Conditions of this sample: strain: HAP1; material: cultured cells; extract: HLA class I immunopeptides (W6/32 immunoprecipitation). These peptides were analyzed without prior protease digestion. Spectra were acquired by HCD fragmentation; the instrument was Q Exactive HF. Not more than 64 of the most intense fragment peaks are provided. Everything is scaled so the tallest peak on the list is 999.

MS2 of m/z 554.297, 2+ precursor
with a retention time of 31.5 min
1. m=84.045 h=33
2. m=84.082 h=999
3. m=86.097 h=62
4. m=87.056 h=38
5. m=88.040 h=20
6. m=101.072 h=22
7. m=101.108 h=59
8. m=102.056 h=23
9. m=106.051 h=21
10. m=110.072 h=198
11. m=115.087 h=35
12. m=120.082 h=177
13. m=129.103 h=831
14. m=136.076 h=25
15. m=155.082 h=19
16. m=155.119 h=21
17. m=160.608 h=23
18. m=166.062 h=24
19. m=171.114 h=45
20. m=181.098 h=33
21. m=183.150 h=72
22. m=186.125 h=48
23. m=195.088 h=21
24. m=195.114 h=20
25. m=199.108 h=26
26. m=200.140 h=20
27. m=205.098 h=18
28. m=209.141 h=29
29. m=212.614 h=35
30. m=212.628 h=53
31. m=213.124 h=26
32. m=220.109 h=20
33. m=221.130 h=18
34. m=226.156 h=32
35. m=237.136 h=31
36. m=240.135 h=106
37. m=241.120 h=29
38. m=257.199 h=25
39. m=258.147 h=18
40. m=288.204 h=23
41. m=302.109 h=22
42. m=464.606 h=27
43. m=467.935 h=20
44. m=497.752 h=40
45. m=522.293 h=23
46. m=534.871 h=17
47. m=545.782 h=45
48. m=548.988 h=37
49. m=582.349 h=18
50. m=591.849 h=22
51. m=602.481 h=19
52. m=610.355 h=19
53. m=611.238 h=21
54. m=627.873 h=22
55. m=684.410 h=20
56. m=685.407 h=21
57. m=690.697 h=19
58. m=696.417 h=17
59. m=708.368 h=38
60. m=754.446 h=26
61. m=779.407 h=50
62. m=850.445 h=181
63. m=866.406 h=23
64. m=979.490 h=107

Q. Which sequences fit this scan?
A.
1. KEAAYQERL | firm, 99%

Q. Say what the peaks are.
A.
y2 +RL: 288.204
y5 +YQE: 708.368
y6 +A: 779.407
y7 +A: 850.445
y8 +E: 979.490
b2 +KE: 258.147
b2-H2O: 240.135
b2-NH3: 241.120
a1: 101.108
p-NH3^2: 545.782
imm E-H2O: 84.045
imm K-NH3: 84.082
imm L/I: 86.097
imm Q: 101.072
imm E: 102.056
imm Y: 136.076